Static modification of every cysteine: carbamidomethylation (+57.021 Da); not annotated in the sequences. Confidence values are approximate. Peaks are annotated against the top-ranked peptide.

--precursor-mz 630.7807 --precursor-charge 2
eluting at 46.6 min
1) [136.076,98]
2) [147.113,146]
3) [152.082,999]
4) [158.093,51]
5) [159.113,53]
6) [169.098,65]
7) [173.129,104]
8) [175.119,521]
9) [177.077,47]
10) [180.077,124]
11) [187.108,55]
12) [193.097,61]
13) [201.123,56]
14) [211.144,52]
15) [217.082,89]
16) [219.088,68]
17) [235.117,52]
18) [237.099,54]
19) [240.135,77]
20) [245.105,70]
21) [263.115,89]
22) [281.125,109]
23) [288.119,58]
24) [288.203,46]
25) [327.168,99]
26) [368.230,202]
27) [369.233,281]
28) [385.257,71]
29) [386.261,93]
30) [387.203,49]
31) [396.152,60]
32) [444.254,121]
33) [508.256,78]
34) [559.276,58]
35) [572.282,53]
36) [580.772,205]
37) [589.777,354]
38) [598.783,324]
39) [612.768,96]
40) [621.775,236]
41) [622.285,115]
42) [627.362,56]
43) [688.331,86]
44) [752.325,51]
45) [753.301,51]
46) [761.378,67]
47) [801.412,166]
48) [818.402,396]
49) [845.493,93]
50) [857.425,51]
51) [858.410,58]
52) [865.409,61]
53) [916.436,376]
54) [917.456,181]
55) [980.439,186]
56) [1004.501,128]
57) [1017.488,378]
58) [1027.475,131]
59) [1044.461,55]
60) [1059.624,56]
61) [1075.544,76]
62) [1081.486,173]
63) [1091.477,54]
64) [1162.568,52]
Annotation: a1 at 152.082; y1 at 175.119; y9-CH4SO at 1017.488; y8-CH4SO at 916.436; precursor-CH4SO(2+) at 598.783; precursor-H2O(2+) at 621.775; y8 at 980.439; y9 at 1081.486; y7-CH4SO at 801.412; b1 at 180.077; y4-CH4SO at 444.254; b2 at 281.125; b2-H2O at 263.115; y6-CH4SO at 688.331; y4 at 508.256; y7 at 865.409; b3 at 396.152; b6 at 753.301; y6 at 752.325; y1-NH3 at 158.093
Rank 1: [Acetyl]-HTDLEDSVM[Oxidation]R (85%) / anything else (15%)
Formula: C50H81N15O21S; Calculated mass: 1259.5452 Da; Precursor mass error: +1.3 ppm; Backbone bonds with an ion: 6 of 9; Source protein: Tetraspanin (693101, Q2F5V7); Observed mass: 1259.547 Da; Stretches of unproven order: E5-D6, S7-M9

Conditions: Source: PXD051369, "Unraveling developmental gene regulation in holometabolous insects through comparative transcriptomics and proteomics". Sample source (organism): Bombyx mori. The protease used was trypsin. Measured on Orbitrap Exploris 480 (HCD).